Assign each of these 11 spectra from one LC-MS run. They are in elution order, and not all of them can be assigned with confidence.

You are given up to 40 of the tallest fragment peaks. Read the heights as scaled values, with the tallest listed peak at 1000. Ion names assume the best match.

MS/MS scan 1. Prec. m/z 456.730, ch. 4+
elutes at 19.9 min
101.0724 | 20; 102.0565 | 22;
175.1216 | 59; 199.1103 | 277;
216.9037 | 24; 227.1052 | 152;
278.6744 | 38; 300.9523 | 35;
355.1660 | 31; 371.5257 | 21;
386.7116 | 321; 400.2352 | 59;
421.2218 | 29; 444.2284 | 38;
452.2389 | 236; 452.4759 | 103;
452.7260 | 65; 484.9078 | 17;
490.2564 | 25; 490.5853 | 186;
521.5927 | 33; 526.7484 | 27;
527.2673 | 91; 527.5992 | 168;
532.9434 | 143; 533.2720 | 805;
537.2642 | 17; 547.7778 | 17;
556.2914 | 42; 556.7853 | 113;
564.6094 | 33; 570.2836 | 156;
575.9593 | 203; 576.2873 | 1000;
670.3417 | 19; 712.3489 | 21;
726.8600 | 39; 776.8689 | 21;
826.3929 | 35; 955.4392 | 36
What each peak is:
101.07: imm Q
102.06: imm E
175.12: y1
199.11: a2
227.11: b2
278.67: y4++
355.17: b3
371.53: y9+++
386.71: y6++
400.24: y3
444.23: y7++
452.48: parent-NH3++++
452.73: parent-NH3++++ isotope
490.59: y12+++
526.75: b9++
533.27: y13+++
547.78: y9-H2O++
556.79: y9++
576.29: y14+++
712.35: b6
726.86: y12-NH3++
Possible identities:
1. PEQNSRPQN(+0.98)SERPQR (prob. 98%)
Theoretical neutral mass: 1822.8670 Da
Share of listed intensity explained: 71%

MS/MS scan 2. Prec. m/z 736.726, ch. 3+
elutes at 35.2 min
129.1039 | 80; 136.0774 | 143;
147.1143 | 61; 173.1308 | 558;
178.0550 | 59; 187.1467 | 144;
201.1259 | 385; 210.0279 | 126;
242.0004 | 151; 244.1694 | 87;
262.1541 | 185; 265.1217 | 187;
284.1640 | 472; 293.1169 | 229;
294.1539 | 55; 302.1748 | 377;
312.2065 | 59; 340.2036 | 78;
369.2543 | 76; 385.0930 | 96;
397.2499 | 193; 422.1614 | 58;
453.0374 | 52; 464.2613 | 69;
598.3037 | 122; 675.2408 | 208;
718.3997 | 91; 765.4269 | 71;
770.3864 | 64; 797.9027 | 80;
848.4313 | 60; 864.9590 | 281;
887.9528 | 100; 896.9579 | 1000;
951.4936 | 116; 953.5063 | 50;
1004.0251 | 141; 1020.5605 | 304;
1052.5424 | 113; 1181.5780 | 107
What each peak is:
129.10: y1-H2O
147.11: y1
173.13: a2
201.13: b2
284.16: b3-H2O
302.17: b3
397.25: b4-H2O
797.90: y15++
848.43: y16++
864.96: y17-CH4SO++
887.95: y17-H2O++
896.96: y17++
953.51: y18++
1004.03: y19++
Possible identities:
1. TVTIPTGSTASQM(+15.99)GQTLQNKK with an M+1 precursor (prob. 90%)
Theoretical neutral mass: 2206.1263 Da
Share of listed intensity explained: 56%
Taxon: Leuconostoc gelidum

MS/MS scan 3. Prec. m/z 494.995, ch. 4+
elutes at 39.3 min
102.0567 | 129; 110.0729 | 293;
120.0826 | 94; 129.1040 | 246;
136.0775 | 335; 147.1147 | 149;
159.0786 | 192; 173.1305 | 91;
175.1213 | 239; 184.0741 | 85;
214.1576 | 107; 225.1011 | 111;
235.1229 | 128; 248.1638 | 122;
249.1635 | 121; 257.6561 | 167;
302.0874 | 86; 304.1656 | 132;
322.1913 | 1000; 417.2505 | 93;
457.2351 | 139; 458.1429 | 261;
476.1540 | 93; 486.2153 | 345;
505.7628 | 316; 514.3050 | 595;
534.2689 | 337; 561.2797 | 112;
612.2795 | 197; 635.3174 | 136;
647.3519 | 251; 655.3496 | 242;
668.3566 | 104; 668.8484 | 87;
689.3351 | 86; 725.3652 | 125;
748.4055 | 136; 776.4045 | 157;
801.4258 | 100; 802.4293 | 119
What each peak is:
102.06: imm E
110.07: imm H
120.08: imm F
175.12: y1
322.19: y2
457.24: y7++
505.76: y8++
534.27: y4
561.28: y9-H2O++
689.34: int(PVEPHE)
776.40: y6
Possible identities:
1. NNTSHSPVEPHELPDFR with an M+1 precursor (prob. 85%)
Theoretical neutral mass: 1974.9184 Da
Share of listed intensity explained: 37%
Taxon: Leuconostoc gelidum

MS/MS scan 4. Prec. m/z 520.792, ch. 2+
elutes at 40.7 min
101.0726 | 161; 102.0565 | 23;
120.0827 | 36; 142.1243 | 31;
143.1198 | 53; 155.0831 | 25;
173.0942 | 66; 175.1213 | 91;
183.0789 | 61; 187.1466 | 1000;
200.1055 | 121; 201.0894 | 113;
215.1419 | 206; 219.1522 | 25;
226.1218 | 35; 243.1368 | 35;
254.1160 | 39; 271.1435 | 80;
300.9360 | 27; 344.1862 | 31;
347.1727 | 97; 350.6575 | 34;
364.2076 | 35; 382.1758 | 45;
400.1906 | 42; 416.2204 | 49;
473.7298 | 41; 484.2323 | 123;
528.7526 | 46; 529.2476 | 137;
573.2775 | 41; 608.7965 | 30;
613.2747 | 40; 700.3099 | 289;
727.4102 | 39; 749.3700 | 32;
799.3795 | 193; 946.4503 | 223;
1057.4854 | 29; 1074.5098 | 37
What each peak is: no ion series assigned
Possible identities: not identified

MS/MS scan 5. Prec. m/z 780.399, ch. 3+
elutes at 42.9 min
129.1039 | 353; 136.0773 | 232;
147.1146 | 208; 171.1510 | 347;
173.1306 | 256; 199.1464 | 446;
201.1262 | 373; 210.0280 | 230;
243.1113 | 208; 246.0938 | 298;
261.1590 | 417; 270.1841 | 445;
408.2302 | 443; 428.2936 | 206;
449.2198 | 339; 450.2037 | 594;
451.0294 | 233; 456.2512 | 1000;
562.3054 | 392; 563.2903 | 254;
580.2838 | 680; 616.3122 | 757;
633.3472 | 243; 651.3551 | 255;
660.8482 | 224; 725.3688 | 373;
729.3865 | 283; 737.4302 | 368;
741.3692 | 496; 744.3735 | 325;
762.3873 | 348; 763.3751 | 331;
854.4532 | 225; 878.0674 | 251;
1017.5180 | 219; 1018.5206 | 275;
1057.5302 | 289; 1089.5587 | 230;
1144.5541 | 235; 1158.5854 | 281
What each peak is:
129.10: y1-H2O
136.08: imm Y
147.11: y1
456.25: y4
616.31: b12-H2O++
725.37: b7
741.37: y7
854.45: y8
1017.52: y9
1018.52: y9 isotope
Possible identities:
1. KANEPANPAIN(+0.98)QAYIGPMPPDK with an M+2 precursor (prob. 80%)
2. KANEPANPAINQ(+0.98)AYIGPMPPDK with an M+2 precursor (prob. 10%)
Taxon: Leuconostoc gelidum

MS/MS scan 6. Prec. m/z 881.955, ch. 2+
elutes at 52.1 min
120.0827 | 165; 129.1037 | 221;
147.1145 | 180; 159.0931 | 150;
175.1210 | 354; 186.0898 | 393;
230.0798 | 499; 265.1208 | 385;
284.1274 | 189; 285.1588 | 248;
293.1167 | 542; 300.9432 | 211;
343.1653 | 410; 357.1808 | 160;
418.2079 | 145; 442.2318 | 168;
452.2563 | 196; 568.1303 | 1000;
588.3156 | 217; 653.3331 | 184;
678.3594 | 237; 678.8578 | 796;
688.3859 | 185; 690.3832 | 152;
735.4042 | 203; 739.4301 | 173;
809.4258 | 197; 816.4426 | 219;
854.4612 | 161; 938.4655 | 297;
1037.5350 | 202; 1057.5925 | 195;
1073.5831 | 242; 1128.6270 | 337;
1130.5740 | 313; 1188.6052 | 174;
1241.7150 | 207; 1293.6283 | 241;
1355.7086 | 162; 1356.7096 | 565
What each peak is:
120.08: imm F
175.12: y1
452.26: b5-H2O
739.43: y6
854.46: y7
1130.57: y9
1293.63: y10
Possible identities:
1. SPITAYFEN(+0.98)NLSLHR (prob. 75%)

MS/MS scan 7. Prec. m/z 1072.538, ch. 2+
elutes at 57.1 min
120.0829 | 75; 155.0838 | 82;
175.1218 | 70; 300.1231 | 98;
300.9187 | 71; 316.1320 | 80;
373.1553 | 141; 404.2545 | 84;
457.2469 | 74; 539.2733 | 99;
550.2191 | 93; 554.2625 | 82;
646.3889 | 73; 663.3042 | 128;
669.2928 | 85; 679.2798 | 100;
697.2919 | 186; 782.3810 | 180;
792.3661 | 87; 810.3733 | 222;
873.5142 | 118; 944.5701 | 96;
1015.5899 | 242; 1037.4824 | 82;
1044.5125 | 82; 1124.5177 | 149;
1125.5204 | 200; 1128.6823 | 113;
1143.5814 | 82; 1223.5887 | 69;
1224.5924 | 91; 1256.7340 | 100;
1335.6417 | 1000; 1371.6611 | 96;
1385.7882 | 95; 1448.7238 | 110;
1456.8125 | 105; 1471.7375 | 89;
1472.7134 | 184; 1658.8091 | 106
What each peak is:
155.08: b2
373.16: b3
404.25: y4
646.39: y6
873.51: y9
1015.59: y11
1128.68: y12
1256.73: y13
1385.79: y14
1456.81: y15
Possible identities:
1. GPW(+31.99)DEAAEQIAAGAVLEGTVK (prob. 90%)
Theoretical neutral mass: 2143.0433 Da
Share of listed intensity explained: 22%
Taxon: Leuconostoc gelidum

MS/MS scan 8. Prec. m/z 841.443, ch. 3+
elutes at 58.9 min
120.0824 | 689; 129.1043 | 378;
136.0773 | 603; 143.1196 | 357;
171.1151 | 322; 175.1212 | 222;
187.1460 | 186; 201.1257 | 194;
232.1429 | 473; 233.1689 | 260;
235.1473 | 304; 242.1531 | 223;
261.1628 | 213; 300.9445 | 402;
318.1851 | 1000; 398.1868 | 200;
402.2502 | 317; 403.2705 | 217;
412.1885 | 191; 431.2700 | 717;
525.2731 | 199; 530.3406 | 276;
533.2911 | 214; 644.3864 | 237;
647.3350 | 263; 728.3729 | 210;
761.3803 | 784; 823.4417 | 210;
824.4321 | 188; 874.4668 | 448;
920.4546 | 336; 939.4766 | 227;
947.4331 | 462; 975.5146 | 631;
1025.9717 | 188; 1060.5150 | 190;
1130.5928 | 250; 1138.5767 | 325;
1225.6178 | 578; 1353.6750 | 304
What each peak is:
120.08: imm F
136.08: imm Y
143.12: a2
171.12: b2
175.12: y1
232.14: y2
233.17: int(FI-CO)
242.15: int(QI)
261.16: int(FI)
318.19: b3
402.25: y4
412.19: int(PEGQ)
431.27: b4
525.27: int(PEGQI)
530.34: b5
533.29: y5
644.39: b6
647.34: y6
761.38: y7
874.47: y8
939.48: y17++
975.51: y9
1138.58: y10
1225.62: y11
1353.68: y12
Possible identities:
1. AVFIVNPEGQIQSYTINNMGIGR with an M+1 precursor (prob. 98%)
Theoretical neutral mass: 2520.2795 Da
Share of listed intensity explained: 72%
Taxon: Leuconostoc gelidum

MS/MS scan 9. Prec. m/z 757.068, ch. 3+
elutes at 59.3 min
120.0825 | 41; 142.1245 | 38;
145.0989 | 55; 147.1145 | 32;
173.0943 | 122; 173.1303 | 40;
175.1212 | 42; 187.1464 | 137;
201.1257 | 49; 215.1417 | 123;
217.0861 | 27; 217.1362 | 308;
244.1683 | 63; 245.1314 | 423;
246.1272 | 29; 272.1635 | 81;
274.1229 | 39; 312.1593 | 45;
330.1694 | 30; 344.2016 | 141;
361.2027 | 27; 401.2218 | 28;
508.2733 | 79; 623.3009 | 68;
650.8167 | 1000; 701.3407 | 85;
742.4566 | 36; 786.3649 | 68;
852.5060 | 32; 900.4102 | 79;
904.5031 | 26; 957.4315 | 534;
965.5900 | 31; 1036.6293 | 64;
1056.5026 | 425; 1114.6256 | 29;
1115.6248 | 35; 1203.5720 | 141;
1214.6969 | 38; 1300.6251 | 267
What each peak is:
147.11: y1
173.13: a2
201.13: b2
312.16: b3-H2O
330.17: b3
852.51: y7
965.59: y8
1036.63: y9
Possible identities:
1. ISEMTDNEAQIAIEIHNLVK with an M+1 precursor (prob. 90%)
Theoretical neutral mass: 2267.1467 Da
Share of listed intensity explained: 7%
Taxon: Leuconostoc gelidum

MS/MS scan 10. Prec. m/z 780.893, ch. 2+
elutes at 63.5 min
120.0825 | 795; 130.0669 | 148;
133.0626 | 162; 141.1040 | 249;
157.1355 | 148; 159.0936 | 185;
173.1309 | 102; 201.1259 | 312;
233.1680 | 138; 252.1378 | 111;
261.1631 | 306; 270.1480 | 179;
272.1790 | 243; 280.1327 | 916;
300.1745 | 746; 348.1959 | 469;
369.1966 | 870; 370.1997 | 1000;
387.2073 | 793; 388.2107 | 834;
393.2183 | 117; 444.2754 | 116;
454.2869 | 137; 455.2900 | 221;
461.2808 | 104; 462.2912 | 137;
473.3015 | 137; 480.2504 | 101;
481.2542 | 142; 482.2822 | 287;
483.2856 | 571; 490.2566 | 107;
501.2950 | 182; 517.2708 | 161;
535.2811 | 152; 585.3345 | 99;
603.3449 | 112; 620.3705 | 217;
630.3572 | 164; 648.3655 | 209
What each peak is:
120.08: imm F
393.22: y4
Possible identities:
1. HEPIDLENAFGGFI with an M+2 precursor (prob. 60%)

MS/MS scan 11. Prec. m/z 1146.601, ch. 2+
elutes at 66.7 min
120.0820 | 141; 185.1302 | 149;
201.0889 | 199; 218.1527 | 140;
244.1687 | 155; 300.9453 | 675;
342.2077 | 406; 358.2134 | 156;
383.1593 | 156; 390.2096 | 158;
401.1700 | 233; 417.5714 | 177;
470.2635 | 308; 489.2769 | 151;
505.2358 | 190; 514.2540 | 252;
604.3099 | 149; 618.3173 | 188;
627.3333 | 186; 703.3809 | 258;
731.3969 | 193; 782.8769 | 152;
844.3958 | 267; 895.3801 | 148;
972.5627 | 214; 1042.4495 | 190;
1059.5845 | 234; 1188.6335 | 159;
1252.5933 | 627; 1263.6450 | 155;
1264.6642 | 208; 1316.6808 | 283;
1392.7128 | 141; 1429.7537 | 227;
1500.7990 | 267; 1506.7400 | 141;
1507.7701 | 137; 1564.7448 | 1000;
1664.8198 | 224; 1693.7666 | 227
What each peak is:
358.21: y3-NH3
604.31: y5
703.38: y6
844.40: b9-H2O
972.56: y9
1059.58: y10
1188.63: y11
1316.68: y12
1429.75: y13
1500.80: y14
Possible identities:
1. SATDAMTLALQESGLVVNDLSR with an M+1 precursor (prob. 90%)
Theoretical neutral mass: 2290.1475 Da
Share of listed intensity explained: 23%
Taxon: Leuconostoc gelidum

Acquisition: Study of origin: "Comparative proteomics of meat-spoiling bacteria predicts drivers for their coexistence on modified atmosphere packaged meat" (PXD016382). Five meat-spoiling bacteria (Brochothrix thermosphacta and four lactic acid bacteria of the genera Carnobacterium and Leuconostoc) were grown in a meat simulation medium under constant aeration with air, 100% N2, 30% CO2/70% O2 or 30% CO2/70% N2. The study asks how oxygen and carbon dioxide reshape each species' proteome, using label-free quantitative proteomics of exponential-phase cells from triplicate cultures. Conditions of this sample: material: bacterial cells; medium: meat simulation medium; time: exponential growth phase. The peptides come from proteins digested with trypsin. Spectra were recorded on Q Exactive HF-X using HCD fragmentation.